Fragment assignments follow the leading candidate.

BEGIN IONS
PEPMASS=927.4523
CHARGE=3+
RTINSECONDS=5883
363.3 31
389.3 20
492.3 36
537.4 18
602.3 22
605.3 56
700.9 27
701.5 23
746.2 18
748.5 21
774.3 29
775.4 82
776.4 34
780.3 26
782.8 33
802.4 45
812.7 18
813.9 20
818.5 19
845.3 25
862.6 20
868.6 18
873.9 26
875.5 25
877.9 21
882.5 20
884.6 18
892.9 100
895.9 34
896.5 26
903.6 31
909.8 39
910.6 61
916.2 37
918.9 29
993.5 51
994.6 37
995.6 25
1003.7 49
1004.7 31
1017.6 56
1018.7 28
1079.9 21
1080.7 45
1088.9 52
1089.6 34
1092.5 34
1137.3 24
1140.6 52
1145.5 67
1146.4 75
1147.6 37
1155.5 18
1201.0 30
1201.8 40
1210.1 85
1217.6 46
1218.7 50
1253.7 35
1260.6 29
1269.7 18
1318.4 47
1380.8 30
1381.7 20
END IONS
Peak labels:
y3 363.3
y4 492.3
y5 605.3
y7 775.4
y8 903.6
y9 1017.6
y10 1146.4
y11 1217.6
y12 1380.8
y15++ 877.9
y19++ 1092.5
b10 1155.5
b11 1269.7
b12++ 700.9
b13++ 782.8
b15++ 882.5
b17++ 1003.7
b19++ 1088.9
b20++ 1145.5
b21++ 1210.1
b22++ 1260.6
y15-H2O++ 868.6
b8-H2O 896.5
y7 iso1 776.4
y9 iso1 1018.7
y10 iso1 1147.6
y12 iso1 1381.7
Proposed peptide: KLNEINSDIQNMYAENQGLLETDK
Confidence: low, 50%
Competing matches: KINEINSDIQNMYAENQGLLETDK, low, 50%
Neutral mass: 2779.335 Da

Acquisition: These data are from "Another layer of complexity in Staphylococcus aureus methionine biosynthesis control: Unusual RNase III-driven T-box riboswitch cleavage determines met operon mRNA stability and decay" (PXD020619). The sample originates from Staphylococcus aureus subsp. aureus str. Newman. Recorded for this sample: strain: Newman; material: cells; medium: chemically defined medium without methionine; treatment: methionine addition after methionine deprivation; dose: 10 mM methionine; time: 240 min after methionine addition; method: Orbitrap Elite, label-free. The proteins were cleaved with trypsin. Note that fragmentation was by CID. Expect fragment mass errors of up to 0.5 m/z.